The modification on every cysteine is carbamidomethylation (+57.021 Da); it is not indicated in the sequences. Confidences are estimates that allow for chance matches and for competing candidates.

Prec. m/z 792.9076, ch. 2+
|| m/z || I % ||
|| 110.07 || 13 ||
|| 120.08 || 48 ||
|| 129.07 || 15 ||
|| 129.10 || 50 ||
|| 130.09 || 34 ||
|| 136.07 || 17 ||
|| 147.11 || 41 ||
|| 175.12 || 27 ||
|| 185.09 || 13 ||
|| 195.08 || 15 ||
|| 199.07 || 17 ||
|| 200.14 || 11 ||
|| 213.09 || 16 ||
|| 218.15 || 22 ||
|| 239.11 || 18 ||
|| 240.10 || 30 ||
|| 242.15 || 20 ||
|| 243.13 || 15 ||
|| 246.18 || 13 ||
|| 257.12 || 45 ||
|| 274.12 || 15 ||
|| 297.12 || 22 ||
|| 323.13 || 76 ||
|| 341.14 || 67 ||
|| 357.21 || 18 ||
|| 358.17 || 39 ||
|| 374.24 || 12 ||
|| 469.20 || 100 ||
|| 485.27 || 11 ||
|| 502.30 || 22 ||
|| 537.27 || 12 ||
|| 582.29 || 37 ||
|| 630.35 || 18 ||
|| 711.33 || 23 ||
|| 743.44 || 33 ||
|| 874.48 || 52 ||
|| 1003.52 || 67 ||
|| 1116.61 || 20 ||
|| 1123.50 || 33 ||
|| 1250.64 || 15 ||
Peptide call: [Gln->pyro-Glu]-QTQQLEMLQQQVK
Probability correct: 0.99
Mods: cyclisation to pyroglutamate on the N-terminus
Molecular formula: C67H113N19O23S
Calculated monoisotopic mass: 1583.7977 Da
Cleavages seen: 11 of 12
Residues the ladder does not order: Q1-T2
Fragment assignments: 129.10 -> y1-H2O | 130.09 -> y1-NH3 | 147.11 -> y1 | 185.09 -> a2 | 195.08 -> b2-H2O | 213.09 -> b2 | 242.15 -> internal QL | 243.13 -> internal LE | 246.18 -> y2 | 257.12 -> internal QQ | 323.13 -> b3-H2O | 341.14 -> b3 | 357.21 -> y3-NH3 | 358.17 -> internal TQQ | 374.24 -> y3 | 469.20 -> b4 | 485.27 -> y4-NH3 | 502.30 -> y4 | 582.29 -> b5 | 630.35 -> y5 | 711.33 -> b6 | 743.44 -> y6 | 874.48 -> y7 | 1003.52 -> y8 | 1116.61 -> y9

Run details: Species sampled: Rattus norvegicus. Sample details: material: bone marrow mesenchymal stem cells (lysate); pull-down: anti-IPO7 antibody; extract: immunoprecipitate. The digest was prepared with trypsin. MS/MS acquired on Q Exactive. Where isotope peaks gave a fragment's charge, it was converted to its singly charged m/z.